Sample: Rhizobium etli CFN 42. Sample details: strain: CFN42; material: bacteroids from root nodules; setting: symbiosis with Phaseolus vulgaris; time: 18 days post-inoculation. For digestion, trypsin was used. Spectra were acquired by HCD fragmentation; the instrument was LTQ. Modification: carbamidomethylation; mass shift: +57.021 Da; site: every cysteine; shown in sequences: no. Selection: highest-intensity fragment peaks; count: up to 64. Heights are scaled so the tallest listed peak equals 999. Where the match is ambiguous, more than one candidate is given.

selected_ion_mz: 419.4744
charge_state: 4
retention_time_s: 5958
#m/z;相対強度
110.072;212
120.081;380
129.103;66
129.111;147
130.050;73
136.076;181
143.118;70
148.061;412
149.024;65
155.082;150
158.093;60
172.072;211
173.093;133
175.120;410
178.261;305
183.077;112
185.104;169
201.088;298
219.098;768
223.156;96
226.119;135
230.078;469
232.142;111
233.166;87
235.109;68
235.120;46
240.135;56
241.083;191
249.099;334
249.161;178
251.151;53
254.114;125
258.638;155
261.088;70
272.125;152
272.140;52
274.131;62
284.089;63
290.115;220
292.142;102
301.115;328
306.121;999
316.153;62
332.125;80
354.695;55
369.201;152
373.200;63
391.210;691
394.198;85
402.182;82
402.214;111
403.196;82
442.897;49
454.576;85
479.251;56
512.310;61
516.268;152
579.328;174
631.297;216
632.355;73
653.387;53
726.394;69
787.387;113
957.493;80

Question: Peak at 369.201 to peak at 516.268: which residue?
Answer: The difference is 147.067, which corresponds to phenylalanine (F), residue mass 147.068.

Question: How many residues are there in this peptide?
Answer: Residues: 16.

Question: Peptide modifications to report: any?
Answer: No, nothing to report.

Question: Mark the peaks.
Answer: y1+ at 175.12 | y2+ at 232.14 | y3+ at 369.20 | y3++ at 185.10 | y4+ at 516.27 | y4++ at 258.64 | y5+ at 631.30 | y5++ at 316.15 | y7+ at 787.39 | y7++ at 394.20 | y9+ at 957.49 | y9++ at 479.25 | y13+++ at 454.58 | b2+ at 201.09 | y1-NH3+ at 158.09 | b2-H2O+ at 183.08 | a2+ at 173.09 | internal GVD at 272.13 | internal GPH at 292.14 | imm. H at 110.07 | imm. F at 120.08

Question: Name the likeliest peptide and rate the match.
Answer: EAIGPHIGIGVDFHGR 99%